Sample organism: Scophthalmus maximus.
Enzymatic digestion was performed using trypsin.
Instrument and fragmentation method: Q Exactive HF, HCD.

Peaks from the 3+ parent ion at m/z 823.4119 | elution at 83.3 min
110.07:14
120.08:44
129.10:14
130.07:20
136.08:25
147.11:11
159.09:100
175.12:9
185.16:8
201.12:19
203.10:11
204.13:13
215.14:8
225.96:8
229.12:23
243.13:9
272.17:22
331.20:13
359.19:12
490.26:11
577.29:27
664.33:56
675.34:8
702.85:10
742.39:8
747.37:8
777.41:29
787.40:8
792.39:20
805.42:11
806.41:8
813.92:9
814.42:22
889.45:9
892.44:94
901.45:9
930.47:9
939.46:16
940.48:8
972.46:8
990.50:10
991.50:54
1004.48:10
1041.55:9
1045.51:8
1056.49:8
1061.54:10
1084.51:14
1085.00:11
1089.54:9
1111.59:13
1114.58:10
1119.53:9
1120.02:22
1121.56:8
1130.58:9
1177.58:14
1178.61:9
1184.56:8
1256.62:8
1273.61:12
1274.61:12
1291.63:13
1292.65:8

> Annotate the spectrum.
imm. F: 120.08
y1-H2O: 129.10
y1: 147.11
imm. W: 159.09
int(IS): 201.12
b2: 203.10
y2: 204.13
int(DI): 229.12
a4: 331.20
b4: 359.19
y5: 490.26
y6: 577.29
y7: 664.33
y8: 777.41
b7: 805.42
y9: 892.44
b8-H2O: 901.45
b9: 990.50
y10: 991.50
b10: 1061.54
y11: 1177.58
b12-H2O: 1273.61
b12-NH3: 1274.61
b12: 1291.63

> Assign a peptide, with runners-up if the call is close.
TTGVFWLNAAETWVDISSNTAGK, secure